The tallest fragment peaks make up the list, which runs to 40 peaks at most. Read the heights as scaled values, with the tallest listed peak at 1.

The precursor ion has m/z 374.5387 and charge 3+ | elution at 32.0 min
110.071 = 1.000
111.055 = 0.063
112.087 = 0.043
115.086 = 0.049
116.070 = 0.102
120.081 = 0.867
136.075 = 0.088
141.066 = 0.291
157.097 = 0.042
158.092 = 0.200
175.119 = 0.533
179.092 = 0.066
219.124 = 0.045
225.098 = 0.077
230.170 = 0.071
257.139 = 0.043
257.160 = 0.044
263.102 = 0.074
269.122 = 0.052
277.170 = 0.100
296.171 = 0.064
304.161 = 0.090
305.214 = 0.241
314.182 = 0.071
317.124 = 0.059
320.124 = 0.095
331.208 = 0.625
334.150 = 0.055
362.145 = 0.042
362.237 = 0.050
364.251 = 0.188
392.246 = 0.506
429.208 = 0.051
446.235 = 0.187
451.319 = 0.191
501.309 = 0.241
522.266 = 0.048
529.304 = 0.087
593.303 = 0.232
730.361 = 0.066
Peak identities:
- imm. H, 110.071
- imm. F, 120.081
- y3, 331.208
- y1, 175.119
- b1, 392.246
- a2, 501.309
- intact tag, 305.214
- y5, 593.303
- y1-NH3, 158.092
- a1, 364.251
- y4, 446.235
- internal-FDG, 320.124
- b2, 529.304
- internal-FD, 263.102
- y3-NH3, 314.182
- y6, 730.361
- y4-NH3, 429.208
- y2-NH3, 257.160
- imm. R-NH3, 112.087
- internal-GV, 157.097
Possible identities:
  (+304.21)-SHFDGVR (99%)
PTMs: a TMTpro tag on the N-terminus
Elemental formula: C43[13C]7H77N13[15N]2O14
Theoretical neutral mass: 1120.5950 Da
Cleavages seen: 5 of 6
From protein: Striatin-3 (Strn3, Q9ERG2)
Organism: Mus musculus
Measured neutral mass: 1120.594 Da

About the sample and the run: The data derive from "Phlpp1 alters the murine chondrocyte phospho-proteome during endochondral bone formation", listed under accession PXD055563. The origin of the sample is Mus musculus. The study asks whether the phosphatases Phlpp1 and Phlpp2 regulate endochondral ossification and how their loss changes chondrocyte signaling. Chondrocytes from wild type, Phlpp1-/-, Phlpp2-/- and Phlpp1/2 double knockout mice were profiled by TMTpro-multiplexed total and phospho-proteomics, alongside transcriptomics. Sample details: material: chondrocytes; extract: total protein (unenriched); fraction: 10. Enzyme used for proteolysis: trypsin. The instrument in this experiment was Orbitrap Fusion Lumos.